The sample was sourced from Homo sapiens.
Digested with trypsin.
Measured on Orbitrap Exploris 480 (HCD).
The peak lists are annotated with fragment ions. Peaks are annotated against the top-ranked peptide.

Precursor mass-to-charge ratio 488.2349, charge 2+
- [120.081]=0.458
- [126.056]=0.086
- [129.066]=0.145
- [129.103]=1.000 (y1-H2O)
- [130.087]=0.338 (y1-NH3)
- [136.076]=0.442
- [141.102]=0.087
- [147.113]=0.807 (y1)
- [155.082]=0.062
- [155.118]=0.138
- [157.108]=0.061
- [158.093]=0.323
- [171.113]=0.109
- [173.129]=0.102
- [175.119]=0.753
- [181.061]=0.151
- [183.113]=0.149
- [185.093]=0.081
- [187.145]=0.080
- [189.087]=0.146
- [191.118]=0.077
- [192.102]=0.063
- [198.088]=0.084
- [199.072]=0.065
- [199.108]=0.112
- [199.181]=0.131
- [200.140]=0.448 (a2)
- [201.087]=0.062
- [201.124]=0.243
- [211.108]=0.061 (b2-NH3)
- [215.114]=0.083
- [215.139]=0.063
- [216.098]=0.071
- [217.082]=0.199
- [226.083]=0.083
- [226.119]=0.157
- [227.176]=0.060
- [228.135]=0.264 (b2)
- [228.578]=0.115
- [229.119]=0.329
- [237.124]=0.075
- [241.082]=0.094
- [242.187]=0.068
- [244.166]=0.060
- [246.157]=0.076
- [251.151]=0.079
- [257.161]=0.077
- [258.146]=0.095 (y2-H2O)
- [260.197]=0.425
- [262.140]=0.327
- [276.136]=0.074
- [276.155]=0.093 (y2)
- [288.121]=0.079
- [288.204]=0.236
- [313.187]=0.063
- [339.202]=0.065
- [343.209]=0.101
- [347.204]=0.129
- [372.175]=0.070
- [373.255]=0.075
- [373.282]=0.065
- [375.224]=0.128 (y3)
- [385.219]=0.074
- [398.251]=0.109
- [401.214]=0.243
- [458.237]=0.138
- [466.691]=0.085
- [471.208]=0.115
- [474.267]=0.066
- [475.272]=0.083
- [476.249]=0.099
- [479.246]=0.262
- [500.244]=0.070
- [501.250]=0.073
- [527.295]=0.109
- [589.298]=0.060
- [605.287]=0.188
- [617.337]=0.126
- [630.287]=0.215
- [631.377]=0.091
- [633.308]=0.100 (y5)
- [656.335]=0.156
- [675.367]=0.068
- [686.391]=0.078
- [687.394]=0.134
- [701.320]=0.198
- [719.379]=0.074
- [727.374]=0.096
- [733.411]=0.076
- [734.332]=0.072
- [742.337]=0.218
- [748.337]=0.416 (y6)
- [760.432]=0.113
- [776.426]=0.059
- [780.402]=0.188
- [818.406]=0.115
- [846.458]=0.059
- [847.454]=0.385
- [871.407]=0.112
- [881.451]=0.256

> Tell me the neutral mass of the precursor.
974.455 Da, found by subtracting 1.00728 from the m/z and multiplying the difference by 2.

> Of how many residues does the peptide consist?
Residues: 8.

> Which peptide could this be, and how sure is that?
NLDEEVEK
Estimated probability: 95%
Alternatives: none in contention
Likely also present: RLDDEIGR (2+, m/z 487.26): y1 175.12, b3 385.22, y4 474.27, b4 500.24, y5 589.30